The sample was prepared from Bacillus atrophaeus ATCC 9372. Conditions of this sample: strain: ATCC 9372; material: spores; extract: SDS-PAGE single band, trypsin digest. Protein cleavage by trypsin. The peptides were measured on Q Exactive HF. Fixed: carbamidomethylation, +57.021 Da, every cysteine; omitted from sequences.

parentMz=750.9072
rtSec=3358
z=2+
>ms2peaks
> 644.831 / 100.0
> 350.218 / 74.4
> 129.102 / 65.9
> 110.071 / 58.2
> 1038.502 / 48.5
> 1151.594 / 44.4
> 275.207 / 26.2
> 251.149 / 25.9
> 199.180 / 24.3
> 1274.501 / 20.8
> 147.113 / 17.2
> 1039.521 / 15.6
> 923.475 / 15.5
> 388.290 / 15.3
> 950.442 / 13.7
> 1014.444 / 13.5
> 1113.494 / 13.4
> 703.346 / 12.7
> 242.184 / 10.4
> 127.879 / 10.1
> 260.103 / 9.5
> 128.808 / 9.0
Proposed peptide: VLHLDGDEAYLKK [99%]
Theoretical neutral mass: 1499.7984 Da
Precursor mass error: +1.0 ppm
Cleavages seen: 8 of 12
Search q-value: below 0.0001
Protein match: Sporulation-specific protease (BATR1942_18825, A0ABM5M3F6)
Location: 111-123
Taxon: Bacillus atrophaeus
Measured neutral mass: 1499.800 Da
Order taken from the database: V1-L2, G6-A9
Ion assignments: 110.071 is Imm-H, 129.102 is y1-H2O, 147.113 is y1, 242.184 is internal LK, 251.149 is internal LH, 275.207 is y2, 350.218 is b3, 388.290 is y3, 644.831 is y11++, 923.475 is y8, 950.442 is b9, 1038.502 is y9, 1151.594 is y10